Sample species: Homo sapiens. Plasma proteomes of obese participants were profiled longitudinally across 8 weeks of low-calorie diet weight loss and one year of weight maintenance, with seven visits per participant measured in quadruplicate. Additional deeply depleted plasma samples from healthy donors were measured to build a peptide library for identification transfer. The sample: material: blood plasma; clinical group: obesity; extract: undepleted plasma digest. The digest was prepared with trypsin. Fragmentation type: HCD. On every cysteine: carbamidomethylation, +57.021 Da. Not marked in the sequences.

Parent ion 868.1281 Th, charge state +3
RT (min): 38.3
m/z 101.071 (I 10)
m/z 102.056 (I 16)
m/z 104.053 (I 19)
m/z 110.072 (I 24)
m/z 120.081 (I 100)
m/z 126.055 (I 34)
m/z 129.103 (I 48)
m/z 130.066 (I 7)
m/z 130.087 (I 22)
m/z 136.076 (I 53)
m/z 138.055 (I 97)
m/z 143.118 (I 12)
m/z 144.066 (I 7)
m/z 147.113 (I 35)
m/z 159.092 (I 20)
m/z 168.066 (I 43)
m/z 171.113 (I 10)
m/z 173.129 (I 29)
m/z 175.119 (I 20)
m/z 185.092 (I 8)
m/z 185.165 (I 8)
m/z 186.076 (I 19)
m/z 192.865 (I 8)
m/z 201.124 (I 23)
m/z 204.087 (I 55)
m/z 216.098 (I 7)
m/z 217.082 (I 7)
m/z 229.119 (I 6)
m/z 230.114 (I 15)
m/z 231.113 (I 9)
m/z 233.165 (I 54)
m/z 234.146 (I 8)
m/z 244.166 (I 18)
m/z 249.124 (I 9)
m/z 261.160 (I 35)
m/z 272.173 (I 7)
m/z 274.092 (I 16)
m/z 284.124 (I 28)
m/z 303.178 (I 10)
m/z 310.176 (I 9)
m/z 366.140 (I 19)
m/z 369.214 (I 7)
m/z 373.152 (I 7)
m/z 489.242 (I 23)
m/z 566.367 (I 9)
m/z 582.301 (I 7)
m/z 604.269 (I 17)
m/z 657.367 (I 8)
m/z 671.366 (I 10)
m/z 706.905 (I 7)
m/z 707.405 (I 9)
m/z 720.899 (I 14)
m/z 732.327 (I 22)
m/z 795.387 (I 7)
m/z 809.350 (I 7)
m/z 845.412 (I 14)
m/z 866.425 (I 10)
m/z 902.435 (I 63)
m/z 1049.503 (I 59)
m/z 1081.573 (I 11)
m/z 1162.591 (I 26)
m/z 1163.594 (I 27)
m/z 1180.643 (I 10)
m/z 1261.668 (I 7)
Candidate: FLYGKKVEGTAFVIFGIQDGEQR
P(correct): 0.99
Modifications: none
Monoisotopic mass: 2601.3591 Da
Precursor mass error: +1.3 ppm
Explained intensity: 48%
From protein: Complement C3 (C3, P01024)
Residues the ladder does not order: F1-L2, Y3-F12, G20-E21
Identified fragments: 101.071 immonium Q; 102.056 immonium E; 120.081 immonium F; 136.076 immonium Y; 143.118 internal-GI-CO; 171.113 internal-GI; 175.119 y1; 201.124 internal-VE-CO; 229.119 internal-VE; 230.114 internal-GTA; 233.165 a2; 261.160 b2; 303.178 y2; 489.242 y4; 604.269 y5; 671.366 b12 2+; 720.899 b13 2+; 732.327 y6; 845.412 y7; 902.435 y8; 1049.503 y9; 1081.573 y20-NH3 2+; 1162.591 y10; 1163.594 y10 M+1